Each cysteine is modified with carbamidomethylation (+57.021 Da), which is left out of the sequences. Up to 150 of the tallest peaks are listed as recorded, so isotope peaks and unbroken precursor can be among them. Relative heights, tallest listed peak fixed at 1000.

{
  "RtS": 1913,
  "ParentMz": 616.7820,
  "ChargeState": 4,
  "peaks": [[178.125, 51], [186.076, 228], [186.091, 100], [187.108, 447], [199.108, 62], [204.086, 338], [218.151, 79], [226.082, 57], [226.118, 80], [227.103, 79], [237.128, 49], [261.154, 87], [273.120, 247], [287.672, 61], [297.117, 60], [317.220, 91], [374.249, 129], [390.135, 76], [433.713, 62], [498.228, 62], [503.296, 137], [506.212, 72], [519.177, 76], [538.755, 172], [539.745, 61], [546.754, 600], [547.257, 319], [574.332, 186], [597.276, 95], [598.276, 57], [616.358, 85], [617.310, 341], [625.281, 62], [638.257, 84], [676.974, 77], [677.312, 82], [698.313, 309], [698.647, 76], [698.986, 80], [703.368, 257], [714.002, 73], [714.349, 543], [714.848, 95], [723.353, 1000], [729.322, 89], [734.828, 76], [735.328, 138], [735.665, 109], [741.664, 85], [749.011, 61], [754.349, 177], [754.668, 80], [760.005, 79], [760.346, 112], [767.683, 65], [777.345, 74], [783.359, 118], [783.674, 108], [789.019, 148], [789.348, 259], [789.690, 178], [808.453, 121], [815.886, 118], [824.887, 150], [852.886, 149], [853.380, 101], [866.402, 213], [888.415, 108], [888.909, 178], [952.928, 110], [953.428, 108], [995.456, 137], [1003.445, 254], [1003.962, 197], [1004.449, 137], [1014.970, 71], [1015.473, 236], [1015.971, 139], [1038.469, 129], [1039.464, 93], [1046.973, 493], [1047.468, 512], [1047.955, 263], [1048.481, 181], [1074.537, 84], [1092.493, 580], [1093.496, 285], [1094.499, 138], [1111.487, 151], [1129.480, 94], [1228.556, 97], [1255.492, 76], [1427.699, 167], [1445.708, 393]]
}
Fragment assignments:
187.108  b2+
199.108  int. TP
226.118  b3-H2O+
227.103  int. PE
273.120  int. SGQ
287.672  y5++
374.249  y3+
390.135  int. PEM[Dioxidation]
433.713  y7++
498.228  y8++
503.296  y4+
519.177  int. PEM[Dioxidation]E
546.754  y9++
547.257  y9++ isotope
574.332  y5+
597.276  y10++
698.313  y18+++
698.647  y18+++ isotope
698.986  y18+++ 2nd isotope
703.368  y6+
734.828  y12++
735.328  b14++
760.005  y20+++
760.346  y20+++ isotope
789.019  y21+++
789.348  y21+++ isotope
852.886  y14++
866.402  y7+
888.415  y15++
888.909  y15++ isotope
952.928  y16++
953.428  y16++ isotope
995.456  y8+
1003.445  y17++
1014.970  y18-CH4SO++
1038.469  y18-NH3++
1046.973  y18++
1047.468  y18++ isotope
1092.493  y9+
1093.496  y9+ isotope
1094.499  y9+ 2nd isotope
ID: VSGQSTEAHVQM[Oxidation]TPEM[Dioxidation]EAEARK
Certainty: 90%
Next best: -
Molecular formula: C98H162N30O40S2 | Error: -0.7 ppm | Bond coverage: 16 of 21 | Source protein: CAHS8 (RvY_03957-1, A0A1D1UQN2) | Organism: Ramazzottius varieornatus | Order taken from the database: G3-Q4, H9-V10, Q11-M12, A20-K22

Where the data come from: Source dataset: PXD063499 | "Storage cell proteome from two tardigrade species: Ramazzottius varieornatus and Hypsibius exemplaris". Species in the dataset: Ramazzottius varieornatus and Hypsibius exemplaris. Storage cells from 100 starved adults per replicate isolated in HBSS, filtered (35 µm), processed with iST kit (lysis, trypsin digestion); nanoLC C18 120 min gradient, Orbitrap Exploris 480 with FAIMS (CV -45/-60), DDA HCD. Conditions of this sample: material: storage cells; treatment: starved 48 h. Digestion was done with trypsin. The fragmentation method was HCD, and the measurements were made on Orbitrap Exploris 480.